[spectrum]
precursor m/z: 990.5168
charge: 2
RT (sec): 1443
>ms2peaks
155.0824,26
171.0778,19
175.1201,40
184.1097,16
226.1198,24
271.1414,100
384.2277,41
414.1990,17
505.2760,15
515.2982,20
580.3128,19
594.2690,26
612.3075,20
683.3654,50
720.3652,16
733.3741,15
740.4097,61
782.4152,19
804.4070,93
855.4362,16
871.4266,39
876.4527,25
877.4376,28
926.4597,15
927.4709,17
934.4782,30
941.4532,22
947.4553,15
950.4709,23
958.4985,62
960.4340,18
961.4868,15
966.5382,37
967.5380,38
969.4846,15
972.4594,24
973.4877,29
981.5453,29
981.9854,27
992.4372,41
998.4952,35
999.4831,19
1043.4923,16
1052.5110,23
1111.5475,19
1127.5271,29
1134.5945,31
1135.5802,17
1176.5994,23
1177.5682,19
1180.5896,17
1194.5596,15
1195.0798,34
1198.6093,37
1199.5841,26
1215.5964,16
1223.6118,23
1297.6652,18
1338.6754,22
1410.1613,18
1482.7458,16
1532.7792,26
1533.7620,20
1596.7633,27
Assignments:
175.1201 → y1 +R
594.2690 → y6
804.4070 → y8 +PI
941.4532 → y9 +H
998.4952 → y10 +G
1111.5475 → y11 +L
1198.6093 → y12 +S
1297.6652 → y13 +V
1482.7458 → y16 +GGA
1596.7633 → y17 +N
855.4362 → y18++ +I
271.1414 → b2 +(cam)-VN
384.2277 → b3 +I
612.3075 → b6 +NGG
782.4152 → b8 +AV
1176.5994 → b12
934.4782 → y10-CH4SO
1134.5945 → y12-CH4SO
1180.5896 → y12-H2O
733.3741 → y16-NH3++
981.9854 → parent-NH3++
Proposed peptides:
1. (cam)-VNINGGAVSLGHPIGM(ox)SGAR: more likely than not
Neutral mass: 1979.019 Da

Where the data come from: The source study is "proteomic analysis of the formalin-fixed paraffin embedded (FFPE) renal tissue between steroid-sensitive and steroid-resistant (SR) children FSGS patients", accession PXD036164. Sample organism: Homo sapiens. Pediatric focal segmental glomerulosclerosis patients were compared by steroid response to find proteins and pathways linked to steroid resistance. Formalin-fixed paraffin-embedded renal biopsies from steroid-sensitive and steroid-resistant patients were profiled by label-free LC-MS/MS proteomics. Experimental condition: material: kidney biopsy, formalin-fixed paraffin-embedded; clinical group: focal segmental glomerulosclerosis (children). The sample was digested using trypsin. Instrument: Q Exactive HF (fragmentation by HCD).